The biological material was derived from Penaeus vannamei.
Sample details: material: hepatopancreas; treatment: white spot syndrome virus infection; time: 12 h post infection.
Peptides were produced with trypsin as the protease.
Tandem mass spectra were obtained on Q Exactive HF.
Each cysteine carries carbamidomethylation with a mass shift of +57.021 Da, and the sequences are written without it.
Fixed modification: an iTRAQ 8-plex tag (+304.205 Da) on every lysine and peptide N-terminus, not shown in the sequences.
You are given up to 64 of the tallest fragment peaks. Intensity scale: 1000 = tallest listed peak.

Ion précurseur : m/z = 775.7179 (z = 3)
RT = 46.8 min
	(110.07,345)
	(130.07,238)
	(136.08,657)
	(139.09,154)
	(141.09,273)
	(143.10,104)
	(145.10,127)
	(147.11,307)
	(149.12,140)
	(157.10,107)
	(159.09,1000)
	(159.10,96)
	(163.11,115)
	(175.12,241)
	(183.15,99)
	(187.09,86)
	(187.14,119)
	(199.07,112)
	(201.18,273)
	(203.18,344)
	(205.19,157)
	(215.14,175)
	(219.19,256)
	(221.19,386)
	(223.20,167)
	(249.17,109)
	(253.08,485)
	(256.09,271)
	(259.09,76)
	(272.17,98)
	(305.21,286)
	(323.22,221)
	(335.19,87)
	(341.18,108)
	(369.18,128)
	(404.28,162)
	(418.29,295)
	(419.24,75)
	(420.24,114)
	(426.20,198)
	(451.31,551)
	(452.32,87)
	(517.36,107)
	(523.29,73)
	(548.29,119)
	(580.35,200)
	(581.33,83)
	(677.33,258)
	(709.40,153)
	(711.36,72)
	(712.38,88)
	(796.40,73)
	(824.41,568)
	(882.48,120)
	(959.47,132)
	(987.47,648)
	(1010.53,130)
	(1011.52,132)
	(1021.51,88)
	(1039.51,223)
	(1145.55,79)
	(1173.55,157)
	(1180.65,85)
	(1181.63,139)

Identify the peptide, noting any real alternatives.
NEEFYWLGGTDEEK (99%)

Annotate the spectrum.
mz,ion
451.31,y1
580.35,y2
709.40,y3
1039.51,y7
548.29,b2
677.33,b3
824.41,b4
987.47,b5
1173.55,b6
1021.51,y7-H2O
796.40,a4
959.47,a5
1145.55,a6
136.08,imm. Y
159.09,imm. W

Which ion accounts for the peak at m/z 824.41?
m/z 824.41 represents b4, namely the first 4 residues (NEEF), charge 1+.

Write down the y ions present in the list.
y1, y2, y3 and y7.

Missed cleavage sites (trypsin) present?
It has none.